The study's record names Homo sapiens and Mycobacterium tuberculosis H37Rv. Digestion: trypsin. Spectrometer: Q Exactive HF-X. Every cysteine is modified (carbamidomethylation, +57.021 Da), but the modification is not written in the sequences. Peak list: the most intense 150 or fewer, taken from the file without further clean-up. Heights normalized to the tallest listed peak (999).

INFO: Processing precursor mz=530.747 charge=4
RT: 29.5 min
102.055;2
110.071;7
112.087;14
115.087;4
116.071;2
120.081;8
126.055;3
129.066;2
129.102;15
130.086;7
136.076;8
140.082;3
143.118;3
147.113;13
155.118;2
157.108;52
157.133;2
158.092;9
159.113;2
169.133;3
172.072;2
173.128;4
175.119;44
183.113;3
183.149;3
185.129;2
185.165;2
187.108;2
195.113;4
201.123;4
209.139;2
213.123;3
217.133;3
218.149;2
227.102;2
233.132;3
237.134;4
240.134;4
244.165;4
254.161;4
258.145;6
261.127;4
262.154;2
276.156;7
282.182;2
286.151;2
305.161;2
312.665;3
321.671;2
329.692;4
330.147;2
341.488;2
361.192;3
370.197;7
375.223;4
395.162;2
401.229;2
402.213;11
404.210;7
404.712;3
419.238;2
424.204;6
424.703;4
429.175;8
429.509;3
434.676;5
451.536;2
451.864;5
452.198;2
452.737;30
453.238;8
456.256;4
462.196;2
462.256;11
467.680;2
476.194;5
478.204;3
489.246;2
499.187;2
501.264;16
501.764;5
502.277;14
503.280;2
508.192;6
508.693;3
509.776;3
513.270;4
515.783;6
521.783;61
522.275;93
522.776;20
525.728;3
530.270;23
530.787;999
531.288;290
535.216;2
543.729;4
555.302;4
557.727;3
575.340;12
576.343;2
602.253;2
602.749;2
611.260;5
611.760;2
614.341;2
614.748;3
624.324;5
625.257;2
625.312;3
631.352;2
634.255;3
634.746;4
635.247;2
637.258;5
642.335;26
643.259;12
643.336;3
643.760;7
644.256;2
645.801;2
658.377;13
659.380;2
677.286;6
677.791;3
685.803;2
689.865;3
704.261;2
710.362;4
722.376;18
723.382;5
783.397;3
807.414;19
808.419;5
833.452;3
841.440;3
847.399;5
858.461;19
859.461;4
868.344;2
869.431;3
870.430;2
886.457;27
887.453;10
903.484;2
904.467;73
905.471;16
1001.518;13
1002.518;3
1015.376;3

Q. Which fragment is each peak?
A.
ion	m/z
y6	722.376
y1-H2O	129.102
y6-CH4SO	658.377
y1	147.113
y5	575.340
b11 2+	643.259
y4	462.256
b11 3+	429.175
y1-NH3	130.086
b11 2+ M+1	643.760
y2	276.156
imm. H	110.071
y2-H2O	258.145
b8 2+	508.192
y6 M+1	723.382
b7 2+	434.676
y3	375.223
b11-NH3 2+	634.746
b10 2+	614.748
b11-H2O 2+	634.255
b4-H2O	478.204
b11 3+ M+1	429.509
b9 2+	557.727
b8 2+ M+1	508.693
b8	1015.376
b7	868.344
imm. E	102.055
b8-H2O 2+	499.187
y5 M+1	576.343
y6-CH4SO M+1	659.380
b11 2+ M+2	644.256
b11-NH3 2+ M+1	635.247
b5	625.257

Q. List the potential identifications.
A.
- DDKHEQDM(ox)VNGIM(ox)LSVEK [0.99]

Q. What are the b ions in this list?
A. b5, b7, b8, b9, b10 and b11.

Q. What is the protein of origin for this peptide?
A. Apolipoprotein B-100 (APOB, P04114, Homo sapiens), residues 743 to 760.

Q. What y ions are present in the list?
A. y1, y2, y3, y4, y5 and y6.